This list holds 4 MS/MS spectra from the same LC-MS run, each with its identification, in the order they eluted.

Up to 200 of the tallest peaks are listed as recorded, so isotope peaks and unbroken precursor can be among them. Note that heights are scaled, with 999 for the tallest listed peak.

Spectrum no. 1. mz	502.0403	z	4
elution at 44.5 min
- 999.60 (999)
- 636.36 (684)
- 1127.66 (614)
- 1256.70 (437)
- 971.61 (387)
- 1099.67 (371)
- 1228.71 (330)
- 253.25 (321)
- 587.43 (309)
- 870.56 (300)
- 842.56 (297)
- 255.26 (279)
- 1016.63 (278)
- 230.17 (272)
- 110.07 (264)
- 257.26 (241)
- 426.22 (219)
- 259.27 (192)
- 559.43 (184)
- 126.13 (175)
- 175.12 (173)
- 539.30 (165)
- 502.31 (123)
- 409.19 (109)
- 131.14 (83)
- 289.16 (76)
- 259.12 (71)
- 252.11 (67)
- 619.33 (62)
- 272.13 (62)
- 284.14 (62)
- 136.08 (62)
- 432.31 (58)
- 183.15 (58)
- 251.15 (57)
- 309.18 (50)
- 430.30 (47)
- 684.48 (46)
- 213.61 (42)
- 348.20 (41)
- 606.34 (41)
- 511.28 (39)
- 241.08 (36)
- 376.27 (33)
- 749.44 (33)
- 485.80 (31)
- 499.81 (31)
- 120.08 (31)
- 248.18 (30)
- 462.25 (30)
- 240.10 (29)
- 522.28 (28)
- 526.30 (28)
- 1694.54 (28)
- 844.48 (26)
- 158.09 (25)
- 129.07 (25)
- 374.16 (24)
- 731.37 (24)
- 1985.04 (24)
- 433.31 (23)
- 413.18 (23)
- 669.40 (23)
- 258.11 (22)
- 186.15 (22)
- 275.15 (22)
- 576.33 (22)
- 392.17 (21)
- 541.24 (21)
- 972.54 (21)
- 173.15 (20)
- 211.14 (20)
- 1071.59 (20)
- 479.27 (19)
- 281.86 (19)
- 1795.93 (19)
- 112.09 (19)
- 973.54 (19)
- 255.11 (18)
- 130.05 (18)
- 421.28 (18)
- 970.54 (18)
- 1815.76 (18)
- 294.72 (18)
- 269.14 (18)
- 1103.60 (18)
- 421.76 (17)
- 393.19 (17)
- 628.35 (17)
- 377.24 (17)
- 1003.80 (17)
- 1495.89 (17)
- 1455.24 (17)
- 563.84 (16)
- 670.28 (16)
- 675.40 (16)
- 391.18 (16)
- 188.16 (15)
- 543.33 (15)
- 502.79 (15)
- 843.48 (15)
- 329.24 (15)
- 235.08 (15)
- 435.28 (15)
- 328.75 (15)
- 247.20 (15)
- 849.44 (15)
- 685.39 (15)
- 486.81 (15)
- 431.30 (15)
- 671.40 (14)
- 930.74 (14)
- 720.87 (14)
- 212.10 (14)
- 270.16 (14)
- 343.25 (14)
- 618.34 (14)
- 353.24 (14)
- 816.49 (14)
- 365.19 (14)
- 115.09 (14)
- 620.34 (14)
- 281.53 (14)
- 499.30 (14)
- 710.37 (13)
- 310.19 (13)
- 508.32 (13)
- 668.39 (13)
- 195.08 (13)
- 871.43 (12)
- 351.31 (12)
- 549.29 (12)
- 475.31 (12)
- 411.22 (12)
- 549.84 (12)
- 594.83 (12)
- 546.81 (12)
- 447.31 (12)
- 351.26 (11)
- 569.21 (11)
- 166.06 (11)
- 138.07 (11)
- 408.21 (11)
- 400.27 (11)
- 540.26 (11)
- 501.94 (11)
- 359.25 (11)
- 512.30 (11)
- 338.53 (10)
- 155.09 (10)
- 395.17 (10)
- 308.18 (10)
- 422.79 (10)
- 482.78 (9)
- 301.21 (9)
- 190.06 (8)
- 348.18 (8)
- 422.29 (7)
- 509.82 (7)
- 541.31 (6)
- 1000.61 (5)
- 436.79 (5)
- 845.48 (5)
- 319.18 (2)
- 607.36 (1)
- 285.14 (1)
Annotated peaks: 110.07: imm. H | 112.09: imm. R-NH3 | 126.13: tag reporter | 131.14: tag reporter | 158.09: y1-NH3 | 175.12: y1 | 183.15: internal LP-CO | 211.14: internal LP | 213.61: y3++ | 230.17: tag ion | 240.10: internal EQ-H2O | 251.15: internal LH | 252.11: internal HN | 258.11: internal EQ | 270.16: y4++ | 272.13: y2-NH3 | 284.14: internal PW | 285.14: internal PW isotope | 289.16: y2 | 348.20: internal PLH | 365.19: internal LHN | 395.17: internal PWE-H2O | 408.21: y3-H2O | 409.19: y3-NH3 | 413.18: internal PWE | 426.22: y3 | 462.25: internal PLHN | 522.28: y4-NH3 | 539.30: y4 | 541.24: internal PWEQ | 559.43: a1 | 587.43: b1 | 619.33: y5-NH3 | 620.34: y5-NH3 isotope | 636.36: y5 | 670.28: internal PWEQE | 684.48: b2 | 685.39: b7++ | 749.44: y6 | 842.56: a3 | 870.56: b3 | 971.61: a4 | 999.60: b4 | 1000.61: b4 isotope | 1099.67: a5 | 1127.66: b5 | 1228.71: a6 | 1256.70: b6
Ranked matches:
* (tmt)-K(tmt)PWEQELPLHNR 99%
PTMs: a TMT 6/10/11-plex tag on the N-terminus and a TMT 6/10/11-plex tag on K1
Molecular formula: C86[13C]8H147N23[15N]2O23
Source protein: Formamidase (KIW84_042526, A0A9D4XB55)
Taxon: Pisum sativum

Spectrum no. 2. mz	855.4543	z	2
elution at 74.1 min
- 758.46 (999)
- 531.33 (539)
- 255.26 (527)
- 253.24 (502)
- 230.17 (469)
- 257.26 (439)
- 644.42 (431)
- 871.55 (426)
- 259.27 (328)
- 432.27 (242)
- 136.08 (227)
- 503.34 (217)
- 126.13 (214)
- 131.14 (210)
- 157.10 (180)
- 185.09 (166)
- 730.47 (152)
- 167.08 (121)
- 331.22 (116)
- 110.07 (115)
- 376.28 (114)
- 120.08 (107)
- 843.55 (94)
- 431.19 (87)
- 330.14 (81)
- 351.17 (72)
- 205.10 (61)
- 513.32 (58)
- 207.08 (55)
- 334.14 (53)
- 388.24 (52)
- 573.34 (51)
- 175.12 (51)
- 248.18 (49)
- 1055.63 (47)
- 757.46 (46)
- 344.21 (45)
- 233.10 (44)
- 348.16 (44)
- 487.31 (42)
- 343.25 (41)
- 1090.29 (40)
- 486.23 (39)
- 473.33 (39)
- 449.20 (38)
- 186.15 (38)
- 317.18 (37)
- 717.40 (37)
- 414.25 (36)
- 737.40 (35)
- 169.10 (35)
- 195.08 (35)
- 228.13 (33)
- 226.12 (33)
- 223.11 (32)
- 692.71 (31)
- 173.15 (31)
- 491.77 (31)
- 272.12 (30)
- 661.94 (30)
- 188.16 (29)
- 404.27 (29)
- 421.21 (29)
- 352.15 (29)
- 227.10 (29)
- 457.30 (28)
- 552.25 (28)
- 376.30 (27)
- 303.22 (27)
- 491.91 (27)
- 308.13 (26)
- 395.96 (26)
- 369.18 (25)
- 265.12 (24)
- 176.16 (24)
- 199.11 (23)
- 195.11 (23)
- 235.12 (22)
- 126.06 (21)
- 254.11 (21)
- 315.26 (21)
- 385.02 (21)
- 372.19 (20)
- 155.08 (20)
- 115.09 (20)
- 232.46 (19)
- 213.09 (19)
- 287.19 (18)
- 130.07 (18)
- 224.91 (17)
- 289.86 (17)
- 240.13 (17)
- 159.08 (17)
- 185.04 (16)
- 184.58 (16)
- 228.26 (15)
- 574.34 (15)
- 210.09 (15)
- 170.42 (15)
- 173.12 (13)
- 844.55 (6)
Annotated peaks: 126.13: tag reporter | 131.14: tag reporter | 136.08: imm. Y | 207.08: y2 | 230.17: tag ion | 254.11: internal SPS-H2O | 272.12: internal SPS | 303.22: a1 | 308.13: y3 | 330.14: internal PSY-H2O | 331.22: b1 | 334.14: internal SYT-H2O | 348.16: internal PSY | 352.15: internal SYT | 369.18: internal PSPS | 404.27: a2 | 414.25: b2-H2O | 432.27: b2 | 449.20: internal PSYT | 503.34: a3 | 513.32: b3-H2O | 531.33: b3 | 644.42: b4 | 730.47: a5 | 758.46: b5 | 843.55: a6 | 871.55: b6 | 1055.63: b8
Ranked matches:
* (tmt)-TTVINLPSPSYTMG 99%
PTMs: a TMT 6/10/11-plex tag on the N-terminus
Molecular formula: C73[13C]4H125N16[15N]O24S
Source protein: NADP-dependent glyceraldehyde-3-phosphate dehydrogenase (GAPN, P81406)
Taxon: Pisum sativum

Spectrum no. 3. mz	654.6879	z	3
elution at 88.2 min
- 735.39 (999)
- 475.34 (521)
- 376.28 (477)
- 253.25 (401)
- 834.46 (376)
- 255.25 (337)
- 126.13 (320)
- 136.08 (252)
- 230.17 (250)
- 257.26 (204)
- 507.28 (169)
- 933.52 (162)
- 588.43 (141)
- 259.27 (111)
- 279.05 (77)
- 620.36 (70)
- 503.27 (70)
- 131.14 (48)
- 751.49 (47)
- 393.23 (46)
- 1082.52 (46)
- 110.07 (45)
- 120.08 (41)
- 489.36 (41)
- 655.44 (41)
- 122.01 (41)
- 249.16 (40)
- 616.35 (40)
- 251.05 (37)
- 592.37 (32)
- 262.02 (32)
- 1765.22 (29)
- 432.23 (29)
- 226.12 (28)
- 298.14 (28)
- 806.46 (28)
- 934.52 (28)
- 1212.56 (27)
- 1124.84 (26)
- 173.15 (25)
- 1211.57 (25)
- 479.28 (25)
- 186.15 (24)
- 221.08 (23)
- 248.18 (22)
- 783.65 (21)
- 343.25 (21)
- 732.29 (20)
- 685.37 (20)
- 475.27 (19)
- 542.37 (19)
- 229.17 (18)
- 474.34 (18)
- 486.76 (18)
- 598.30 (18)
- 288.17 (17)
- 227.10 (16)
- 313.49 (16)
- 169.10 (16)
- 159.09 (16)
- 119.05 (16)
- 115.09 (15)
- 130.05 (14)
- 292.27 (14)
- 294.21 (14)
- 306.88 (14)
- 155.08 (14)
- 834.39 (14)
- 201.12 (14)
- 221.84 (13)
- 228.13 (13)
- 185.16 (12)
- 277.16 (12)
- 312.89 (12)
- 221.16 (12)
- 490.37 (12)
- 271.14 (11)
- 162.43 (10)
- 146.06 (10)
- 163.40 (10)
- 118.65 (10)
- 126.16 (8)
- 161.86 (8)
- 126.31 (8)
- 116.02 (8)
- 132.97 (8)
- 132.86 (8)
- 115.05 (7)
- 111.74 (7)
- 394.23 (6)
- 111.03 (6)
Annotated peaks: 126.13: tag reporter | 131.14: tag reporter | 136.08: imm. Y | 228.13: internal NI | 230.17: tag ion | 249.16: internal YI-CO | 251.05: internal C[+45.9877]E-CO | 277.16: internal YI | 279.05: internal C[+45.9877]E | 376.28: y1 | 393.23: b1 | 394.23: b1 isotope | 475.34: y2 | 479.28: a2 | 507.28: b2 | 588.43: y3 | 592.37: a3 | 620.36: b3 | 735.39: b4 | 751.49: y4 | 806.46: a5 | 834.46: b5 | 933.52: b6 | 934.52: b6 isotope | 1082.52: b7 | 1211.57: b8
Ranked matches:
* [+229.1629]-YNIDVVC[+45.9877]EYIVK[+229.1629] 90%

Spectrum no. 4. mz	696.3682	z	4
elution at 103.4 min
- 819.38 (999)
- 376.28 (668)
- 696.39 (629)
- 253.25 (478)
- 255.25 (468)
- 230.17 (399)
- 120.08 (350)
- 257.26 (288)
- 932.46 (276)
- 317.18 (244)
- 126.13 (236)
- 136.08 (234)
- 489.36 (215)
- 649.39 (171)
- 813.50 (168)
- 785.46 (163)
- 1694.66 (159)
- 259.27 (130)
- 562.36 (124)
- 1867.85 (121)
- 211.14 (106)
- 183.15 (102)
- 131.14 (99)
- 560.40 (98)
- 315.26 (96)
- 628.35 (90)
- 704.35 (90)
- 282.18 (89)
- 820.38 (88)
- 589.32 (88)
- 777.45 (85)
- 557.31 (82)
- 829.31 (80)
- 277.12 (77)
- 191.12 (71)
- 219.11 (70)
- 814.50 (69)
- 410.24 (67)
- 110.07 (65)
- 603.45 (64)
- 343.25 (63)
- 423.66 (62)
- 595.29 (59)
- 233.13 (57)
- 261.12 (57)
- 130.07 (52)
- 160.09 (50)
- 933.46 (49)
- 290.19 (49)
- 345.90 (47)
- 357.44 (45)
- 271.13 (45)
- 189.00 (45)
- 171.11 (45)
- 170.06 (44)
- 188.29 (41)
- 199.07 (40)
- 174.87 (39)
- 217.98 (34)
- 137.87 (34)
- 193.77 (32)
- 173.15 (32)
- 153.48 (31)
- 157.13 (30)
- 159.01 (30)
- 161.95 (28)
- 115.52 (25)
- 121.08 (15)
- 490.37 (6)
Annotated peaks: 120.08: imm. F | 121.08: imm. F isotope | 126.13: tag reporter | 131.14: tag reporter | 230.17: tag ion | 282.18: internal PLA | 376.28: y1 | 410.24: internal PLAQ | 557.31: internal PLAQF | 562.36: y2 | 589.32: b3 | 628.35: internal PLAQFA | 649.39: y3 | 704.35: b4 | 777.45: y5 | 819.38: b5 | 820.38: b5 isotope | 932.46: b6 | 933.46: b6 isotope
Ranked matches:
* (tmt)-MLDDDIPLAQFAVAFEGASWK(tmt) 90%
PTMs: a TMT 6/10/11-plex tag on the N-terminus and a TMT 6/10/11-plex tag on K21
Molecular formula: C123[13C]8H198N26[15N]2O36S
Source protein: mitochondrial processing peptidase (KIW84_034697, A0A9D4Y4M4)
Taxon: Pisum sativum

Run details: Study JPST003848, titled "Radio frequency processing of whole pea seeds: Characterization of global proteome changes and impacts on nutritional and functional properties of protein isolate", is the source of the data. Sample origin: Lathyrus oleraceus subsp. oleraceus. Conditions of this sample: material: seed protein isolate. The digesting enzyme was trypsin. Tandem mass spectra were obtained on Q Exactive.